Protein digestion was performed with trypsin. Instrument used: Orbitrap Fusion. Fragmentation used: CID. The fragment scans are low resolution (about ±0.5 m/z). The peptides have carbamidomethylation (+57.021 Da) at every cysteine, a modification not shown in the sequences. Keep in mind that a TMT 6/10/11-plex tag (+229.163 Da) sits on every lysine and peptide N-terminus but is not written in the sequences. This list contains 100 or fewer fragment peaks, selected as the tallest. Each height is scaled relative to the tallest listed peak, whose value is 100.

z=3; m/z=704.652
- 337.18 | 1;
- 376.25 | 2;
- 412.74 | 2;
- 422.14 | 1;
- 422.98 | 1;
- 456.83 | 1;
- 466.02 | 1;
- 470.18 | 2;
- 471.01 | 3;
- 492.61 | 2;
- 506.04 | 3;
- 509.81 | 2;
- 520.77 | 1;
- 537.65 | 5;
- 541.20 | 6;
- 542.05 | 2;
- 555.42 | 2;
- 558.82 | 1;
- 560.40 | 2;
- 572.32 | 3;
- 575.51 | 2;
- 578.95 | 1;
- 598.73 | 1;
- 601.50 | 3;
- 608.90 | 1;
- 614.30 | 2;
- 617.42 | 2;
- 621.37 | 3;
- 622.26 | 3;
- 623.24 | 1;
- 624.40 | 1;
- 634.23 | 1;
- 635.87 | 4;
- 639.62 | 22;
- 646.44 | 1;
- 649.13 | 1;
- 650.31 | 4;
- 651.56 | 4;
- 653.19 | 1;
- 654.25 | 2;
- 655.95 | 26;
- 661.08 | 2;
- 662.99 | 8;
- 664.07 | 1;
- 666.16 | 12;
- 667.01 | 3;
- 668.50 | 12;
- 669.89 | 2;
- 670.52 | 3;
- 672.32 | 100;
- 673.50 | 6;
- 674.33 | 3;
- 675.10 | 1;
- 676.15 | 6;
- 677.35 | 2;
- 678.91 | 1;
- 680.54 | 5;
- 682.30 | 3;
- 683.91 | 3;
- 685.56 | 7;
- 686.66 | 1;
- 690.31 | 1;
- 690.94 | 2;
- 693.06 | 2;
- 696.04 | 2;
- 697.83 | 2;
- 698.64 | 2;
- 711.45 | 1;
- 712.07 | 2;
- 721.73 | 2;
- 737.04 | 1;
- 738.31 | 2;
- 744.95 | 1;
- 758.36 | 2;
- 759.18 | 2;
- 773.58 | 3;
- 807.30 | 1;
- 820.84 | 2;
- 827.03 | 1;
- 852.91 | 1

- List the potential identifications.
  LCS[Phospho]RDS[Phospho]ACTPGAAK
Conf.: 0.95
Competing matches: none

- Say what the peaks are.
  672.32 p-H3PO4 3+; 506.04 b6-H3PO4 2+; 621.37 b8-H3PO4 2+; 773.58 y6; 572.32 b3-H3PO4; 376.25 y1